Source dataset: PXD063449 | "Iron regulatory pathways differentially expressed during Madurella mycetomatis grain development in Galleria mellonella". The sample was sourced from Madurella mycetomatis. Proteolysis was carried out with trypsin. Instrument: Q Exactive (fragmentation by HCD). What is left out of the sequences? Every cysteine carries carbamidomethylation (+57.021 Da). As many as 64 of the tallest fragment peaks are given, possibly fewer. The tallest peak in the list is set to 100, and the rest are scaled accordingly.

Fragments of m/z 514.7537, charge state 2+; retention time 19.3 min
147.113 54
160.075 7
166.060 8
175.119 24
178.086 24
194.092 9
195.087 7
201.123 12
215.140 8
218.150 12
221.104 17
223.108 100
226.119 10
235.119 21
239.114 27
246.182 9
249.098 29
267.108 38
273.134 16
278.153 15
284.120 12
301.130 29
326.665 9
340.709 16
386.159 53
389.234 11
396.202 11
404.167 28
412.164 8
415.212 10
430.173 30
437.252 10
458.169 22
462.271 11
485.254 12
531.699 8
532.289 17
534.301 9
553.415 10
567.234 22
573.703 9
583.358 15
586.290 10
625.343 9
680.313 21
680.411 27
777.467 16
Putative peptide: HEHYLAMK - 0.99
PTMs: none
Molecular formula: C46H69N13O12S
Calculated monoisotopic mass: 1027.4909 Da
Intensity explained: 41%
Bond coverage: 6 of 7
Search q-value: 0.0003
Protein match: Sterol 24-C-methyltransferase (MMYC01_206857, A0A175VZF3)
Protein's organism: Madurella mycetomatis
Neutral mass: 1027.493 Da
Order not fixed by the main ion series: H1-E2
Peak annotations: 147.113 is y1 | 278.153 is y2 | 462.271 is y4 | 625.343 is y5 | 267.108 is b2 | 404.167 is b3 | 567.234 is b4 | 284.120 is b4^2 | 680.313 is b5 | 249.098 is b2-H2O | 386.159 is b3-H2O | 239.114 is a2 | 412.164 is EHY-H2O internal | 430.173 is EHY internal | 485.254 is HYLA internal